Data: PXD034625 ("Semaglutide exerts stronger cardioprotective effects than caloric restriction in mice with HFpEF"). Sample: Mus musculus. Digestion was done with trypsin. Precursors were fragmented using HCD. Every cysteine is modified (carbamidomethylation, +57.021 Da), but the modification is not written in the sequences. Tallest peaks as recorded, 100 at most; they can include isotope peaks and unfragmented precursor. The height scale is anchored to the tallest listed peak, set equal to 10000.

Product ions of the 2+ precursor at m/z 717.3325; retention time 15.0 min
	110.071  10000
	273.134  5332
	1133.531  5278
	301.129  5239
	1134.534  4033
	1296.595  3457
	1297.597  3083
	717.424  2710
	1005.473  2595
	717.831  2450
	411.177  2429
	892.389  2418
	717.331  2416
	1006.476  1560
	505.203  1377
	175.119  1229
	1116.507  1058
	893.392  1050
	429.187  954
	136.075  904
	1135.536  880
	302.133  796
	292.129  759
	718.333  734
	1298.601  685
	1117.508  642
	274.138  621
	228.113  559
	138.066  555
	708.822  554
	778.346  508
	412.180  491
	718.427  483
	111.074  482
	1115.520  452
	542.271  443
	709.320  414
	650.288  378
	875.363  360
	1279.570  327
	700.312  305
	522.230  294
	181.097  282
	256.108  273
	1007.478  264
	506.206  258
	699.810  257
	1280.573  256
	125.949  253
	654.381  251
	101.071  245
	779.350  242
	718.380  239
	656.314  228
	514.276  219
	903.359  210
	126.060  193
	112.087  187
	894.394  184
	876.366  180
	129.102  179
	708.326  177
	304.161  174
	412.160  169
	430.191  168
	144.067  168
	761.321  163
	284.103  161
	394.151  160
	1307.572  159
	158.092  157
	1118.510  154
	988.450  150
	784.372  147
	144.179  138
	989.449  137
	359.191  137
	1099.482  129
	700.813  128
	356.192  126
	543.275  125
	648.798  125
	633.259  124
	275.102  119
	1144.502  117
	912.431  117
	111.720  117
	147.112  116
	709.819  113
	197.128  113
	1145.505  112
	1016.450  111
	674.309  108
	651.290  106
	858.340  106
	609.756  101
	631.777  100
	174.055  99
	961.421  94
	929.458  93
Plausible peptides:
  HYQINQQW(diox)ER | high
Modified residues: dioxidation on W8; Formula: C62H88N20O20; Mass error: +1.4 ppm; Matched intensity: 88%; Bond coverage: 9 of 9; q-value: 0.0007; Protein match: Fibronectin (Fn1, P11276); Position in protein: 59-68; Measured neutral mass: 1432.650 Da
Peak assignments: immonium Q (101.071) | immonium H (110.071) | immonium H+i (111.074) | immonium R-17 (112.087) | immonium Y (136.075) | y1-17 (158.092) | y1 (175.119) | a2 (273.134) | a2+i (274.138) | int(YQ) (292.129) | b2 (301.129) | b2+i (302.133) | y2 (304.161) | int(QIN) (356.192) | b3-18 (411.177) | b3-17 (412.160) | b3-18+i (412.180) | b3 (429.187) | b3+i (430.191) | y3-17 (505.203) | y3-17+i (506.206) | a4 (514.276) | y3 (522.230) | b4 (542.271) | b4+i (543.275) | y4-17 (633.259) | y9^2 (648.798) | y4 (650.288) | y4+i (651.290) | b5 (656.314) | parent-18^2 (708.326) | parent-17^2 (708.822) | parent-17^2+i (709.320) | parent-17^2+2i (709.819) | parent^2 (717.331) | parent^2+i (717.831) | parent^2+2i (718.333) | y5-17 (761.321) | y5 (778.346) | y5+i (779.350) | b6 (784.372) | y6-17 (875.363) | y6-17+i (876.366) | y6 (892.389) | y6+i (893.392) | y6+2i (894.394) | b7 (912.431) | y7-17 (988.450) | y7-17+i (989.449) | y7 (1005.473) | y7+i (1006.476) | y7+2i (1007.478) | y8-18 (1115.520) | y8-17 (1116.507) | y8-17+i (1117.508) | y8-17+2i (1118.510) | y8 (1133.531) | y8+i (1134.534) | y8+2i (1135.536) | y9-17 (1279.570) | y9-17+i (1280.573) | y9 (1296.595) | y9+i (1297.597) | y9+2i (1298.601)